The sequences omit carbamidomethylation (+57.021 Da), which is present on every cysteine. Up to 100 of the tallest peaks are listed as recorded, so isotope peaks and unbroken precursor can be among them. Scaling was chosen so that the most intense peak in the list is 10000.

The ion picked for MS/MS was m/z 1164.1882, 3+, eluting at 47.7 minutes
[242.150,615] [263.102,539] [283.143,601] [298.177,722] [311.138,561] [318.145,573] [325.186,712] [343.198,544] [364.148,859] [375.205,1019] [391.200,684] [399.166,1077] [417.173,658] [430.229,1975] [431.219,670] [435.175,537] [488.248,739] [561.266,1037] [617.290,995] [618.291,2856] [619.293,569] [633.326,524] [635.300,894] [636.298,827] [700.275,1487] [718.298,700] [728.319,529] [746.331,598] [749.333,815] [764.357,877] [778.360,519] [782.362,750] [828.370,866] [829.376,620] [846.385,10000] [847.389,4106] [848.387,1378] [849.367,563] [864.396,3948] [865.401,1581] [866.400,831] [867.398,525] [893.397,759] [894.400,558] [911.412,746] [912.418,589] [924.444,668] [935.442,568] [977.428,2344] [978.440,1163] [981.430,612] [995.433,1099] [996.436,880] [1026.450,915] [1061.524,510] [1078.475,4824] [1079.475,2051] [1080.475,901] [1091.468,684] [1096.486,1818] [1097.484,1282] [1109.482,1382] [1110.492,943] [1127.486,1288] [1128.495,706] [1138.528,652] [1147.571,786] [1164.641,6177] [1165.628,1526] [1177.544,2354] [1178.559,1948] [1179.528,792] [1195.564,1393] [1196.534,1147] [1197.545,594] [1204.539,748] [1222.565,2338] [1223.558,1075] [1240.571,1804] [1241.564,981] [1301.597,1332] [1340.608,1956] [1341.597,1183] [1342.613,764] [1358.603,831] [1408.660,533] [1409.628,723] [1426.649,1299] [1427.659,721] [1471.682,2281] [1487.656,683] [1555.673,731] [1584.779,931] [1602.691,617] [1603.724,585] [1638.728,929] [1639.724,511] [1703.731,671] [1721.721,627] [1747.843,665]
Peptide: LGATYEFEDTLWETLTDFYVTMPMGMTAEK
Match probability: 0.90
Also possible: none close
PTMs: none; Elemental formula: C158H232N32O51S3; Calculated monoisotopic mass: 3489.5706 Da; Mass error: -8.0 ppm; Intensity explained: 70%; Backbone bonds with an ion: 16 of 29; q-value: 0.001; Species: Trichuris suis; Measured neutral mass: 3489.543 Da
Annotated peaks: b(3) (242.15); int(DF) (263.10); int(FY-CO) (283.14); int(FY) (311.14); b(4)-H2O (325.19); b(4) (343.20); int(TDF) (364.15); int(WET-H2O) (399.17); int(WET) (417.17); y(4)-H2O (430.23); y(4)-NH3 (431.22); b(5)-H2O (488.25); y(5)-H2O (561.27); b(6)-H2O (617.29); y(6)-H2O (618.29); y(6)-H2O M+1 (619.29); b(6) (635.30); y(7)-H2O (749.33); b(7)-H2O (764.36); b(7) (782.36); y(8)-H2O (846.39); y(8)-H2O M+1 (847.39); y(8)-H2O M+2 (848.39); y(8) (864.40); y(8) M+1 (865.40); y(8) M+2 (866.40); y(8) M+3 (867.40); b(8)-H2O (893.40); b(8)-H2O M+1 (894.40); b(8) (911.41); b(8) M+1 (912.42); y(9)-H2O (977.43); y(9)-H2O M+1 (978.44); y(9) (995.43); y(9) M+1 (996.44); b(9) (1026.45); y(10)-H2O (1078.48); y(10)-H2O M+1 (1079.48); y(10)-H2O M+2 (1080.48); y(10) (1096.49); y(10) M+1 (1097.48); b(10)-H2O (1109.48); b(10)-H2O M+1 (1110.49); b(10) (1127.49); b(10) M+1 (1128.50); y(11)-H2O (1177.54); y(11) (1195.56); b(11)-H2O (1222.57); b(11)-H2O M+1 (1223.56); b(11) (1240.57); b(11) M+1 (1241.56); y(12)-H2O (1340.61); y(12) (1358.60); b(12)-H2O (1408.66); b(12) (1426.65); b(12) M+1 (1427.66); y(13)-H2O (1487.66); b(13) (1555.67); y(14)-H2O (1602.69); b(14)-H2O (1638.73); b(14)-H2O M+1 (1639.72); y(15)-H2O (1703.73); y(15) (1721.72)

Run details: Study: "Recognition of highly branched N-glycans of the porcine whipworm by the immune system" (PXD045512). Derived from Trichuris suis. SDS-PAGE band excised, reduced, alkylated, in-gel trypsin digestion; nano-LC on Acclaim PepMap C18 (25 cm) with acetonitrile/formic acid gradient; Q Exactive HF Orbitrap, positive mode, top-10 HCD data-dependent acquisition. The peptides result from digestion with trypsin.